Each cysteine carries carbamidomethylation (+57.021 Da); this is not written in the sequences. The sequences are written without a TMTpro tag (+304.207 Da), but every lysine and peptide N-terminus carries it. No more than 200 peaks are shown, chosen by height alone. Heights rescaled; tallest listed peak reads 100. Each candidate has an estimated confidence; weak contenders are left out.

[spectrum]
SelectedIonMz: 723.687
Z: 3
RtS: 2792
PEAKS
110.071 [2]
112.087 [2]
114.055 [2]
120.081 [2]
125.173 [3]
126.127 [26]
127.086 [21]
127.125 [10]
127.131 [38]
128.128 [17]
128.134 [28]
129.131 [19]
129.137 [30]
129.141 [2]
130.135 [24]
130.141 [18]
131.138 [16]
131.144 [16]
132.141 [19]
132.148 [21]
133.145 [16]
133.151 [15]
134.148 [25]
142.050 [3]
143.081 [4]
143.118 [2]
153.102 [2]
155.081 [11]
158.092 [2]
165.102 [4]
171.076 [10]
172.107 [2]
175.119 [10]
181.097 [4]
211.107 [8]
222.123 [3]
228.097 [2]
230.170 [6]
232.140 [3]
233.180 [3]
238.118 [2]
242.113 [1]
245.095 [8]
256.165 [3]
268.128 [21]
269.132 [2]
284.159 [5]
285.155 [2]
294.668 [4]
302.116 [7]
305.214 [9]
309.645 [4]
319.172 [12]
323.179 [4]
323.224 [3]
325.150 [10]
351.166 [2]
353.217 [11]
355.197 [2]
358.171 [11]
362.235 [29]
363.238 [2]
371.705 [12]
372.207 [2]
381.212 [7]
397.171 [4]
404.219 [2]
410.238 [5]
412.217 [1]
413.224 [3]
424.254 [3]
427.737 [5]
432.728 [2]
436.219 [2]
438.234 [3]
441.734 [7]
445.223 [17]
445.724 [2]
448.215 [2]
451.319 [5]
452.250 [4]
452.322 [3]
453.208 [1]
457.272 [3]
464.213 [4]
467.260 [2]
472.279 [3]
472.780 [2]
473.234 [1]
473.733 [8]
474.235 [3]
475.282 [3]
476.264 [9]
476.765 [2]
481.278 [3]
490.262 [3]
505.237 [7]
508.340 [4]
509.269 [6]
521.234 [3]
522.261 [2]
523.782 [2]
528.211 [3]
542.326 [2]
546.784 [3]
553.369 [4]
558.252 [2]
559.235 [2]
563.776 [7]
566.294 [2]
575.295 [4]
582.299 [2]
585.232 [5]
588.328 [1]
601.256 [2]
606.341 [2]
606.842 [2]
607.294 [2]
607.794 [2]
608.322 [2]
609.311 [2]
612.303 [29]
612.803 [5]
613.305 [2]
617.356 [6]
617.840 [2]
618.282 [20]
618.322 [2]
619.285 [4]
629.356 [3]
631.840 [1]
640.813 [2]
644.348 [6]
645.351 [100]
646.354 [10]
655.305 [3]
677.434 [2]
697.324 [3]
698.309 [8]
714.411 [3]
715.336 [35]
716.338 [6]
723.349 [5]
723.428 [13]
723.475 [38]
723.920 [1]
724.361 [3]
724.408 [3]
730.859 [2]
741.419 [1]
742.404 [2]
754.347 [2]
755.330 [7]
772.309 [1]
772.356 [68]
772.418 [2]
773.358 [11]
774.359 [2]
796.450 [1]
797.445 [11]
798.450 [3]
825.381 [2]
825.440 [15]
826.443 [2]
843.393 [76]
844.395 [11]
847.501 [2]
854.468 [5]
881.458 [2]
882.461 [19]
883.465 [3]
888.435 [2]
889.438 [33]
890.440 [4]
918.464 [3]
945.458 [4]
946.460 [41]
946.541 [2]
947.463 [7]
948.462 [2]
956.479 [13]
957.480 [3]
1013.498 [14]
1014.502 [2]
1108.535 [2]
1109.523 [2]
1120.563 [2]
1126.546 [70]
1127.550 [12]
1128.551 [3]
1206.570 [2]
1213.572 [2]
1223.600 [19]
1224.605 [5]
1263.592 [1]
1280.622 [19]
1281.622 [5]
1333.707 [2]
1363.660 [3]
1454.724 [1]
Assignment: GP(ox)P(ox)GPM(ox)GPP(ox)GLAGPP(ox)GESGR
How sure: likely, 70%
Also possible: GP(ox)P(ox)GP(ox)MGPP(ox)GLAGPP(ox)GESGR [unlikely, 5%]
Peak identities (best match): 112.087 -> immonium R-NH3, 126.127 -> tag reporter, 127.086 -> int(GP-CO), 127.125 -> tag reporter, 127.131 -> tag reporter, 128.128 -> tag reporter, 128.134 -> tag reporter, 129.131 -> tag reporter, 129.137 -> tag reporter, 129.141 -> tag reporter, 130.135 -> tag reporter, 130.141 -> tag reporter, 131.138 -> tag reporter, 131.144 -> tag reporter, 132.141 -> tag reporter, 132.148 -> tag reporter, 133.145 -> tag reporter, 133.151 -> tag reporter, 134.148 -> tag reporter, 143.081 -> int(P(ox)G-CO), 155.081 -> int(GP), 158.092 -> y1-NH3, 171.076 -> int(P(ox)G), 175.119 -> y1, 211.107 -> int(PP(ox)), 232.140 -> y2, 245.095 -> int(PM(ox)), 268.128 -> int(P(ox)GP), 269.132 -> int(P(ox)GP) isotope, 284.159 -> int(P(ox)GL), 302.116 -> int(GPM(ox)), 305.214 -> whole tag, 309.645 -> y6++, 319.172 -> y3, 325.150 -> int(GPP(ox)G), 355.197 -> int(P(ox)GLA), 358.171 -> y7++, 362.235 -> b1, 363.238 -> b1 isotope, 381.212 -> int(PP(ox)GL), 397.171 -> int(PP(ox)GE), 412.217 -> int(P(ox)GLAG), 448.215 -> y4, 452.250 -> int(PP(ox)GLA), 457.272 -> b2-H2O, 475.282 -> b2, 505.237 -> y5, 509.269 -> int(PP(ox)GLAG), 528.211 -> int(P(ox)P(ox)GPM(ox)), 563.776 -> y12++, 585.232 -> int(P(ox)P(ox)GPM(ox)G), 588.328 -> b3, 601.256 -> y6-NH3, 612.303 -> y13++, 612.803 -> y13++ isotope, 613.305 -> y13++ 2nd isotope, 617.356 -> a4, 618.282 -> y6, 619.285 -> y6 isotope, 640.813 -> y14++, 645.351 -> b4, 646.354 -> b4 isotope, 697.324 -> y7-H2O, 698.309 -> y7-NH3, 714.411 -> a5, 715.336 -> y7, 716.338 -> y7 isotope, 742.404 -> b5, 754.347 -> y8-H2O, 755.330 -> y8-NH3, 772.356 -> y8, 773.358 -> y8 isotope, 774.359 -> y8 2nd isotope, 825.381 -> y9-H2O, 825.440 -> b6-CH4SO, 826.443 -> b6-CH4SO isotope, 843.393 -> y9, 844.395 -> y9 isotope, 882.461 -> b7-CH4SO, 883.465 -> b7-CH4SO isotope, 889.438 -> b6, 890.440 -> b6 isotope, 918.464 -> a7, 946.460 -> b7, 947.463 -> b7 isotope, 948.462 -> b7 2nd isotope, 956.479 -> y10, 957.480 -> y10 isotope, 1013.498 -> y11, 1014.502 -> y11 isotope, 1108.535 -> y12-H2O, 1109.523 -> y12-NH3, 1126.546 -> y12, 1127.550 -> y12 isotope, 1128.551 -> y12 2nd isotope, 1206.570 -> y13-NH3, 1213.572 -> b10, 1223.600 -> y13, 1224.605 -> y13 isotope, 1263.592 -> y14-NH3, 1280.622 -> y14, 1281.622 -> y14 isotope, 1333.707 -> b12-CH4SO, 1363.660 -> y15-CH4SO, 1454.724 -> b13

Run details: Derived from Homo sapiens. Digestion protease: trypsin. The peptide ions were fragmented by HCD; the mass spectrometer was Orbitrap Exploris 480.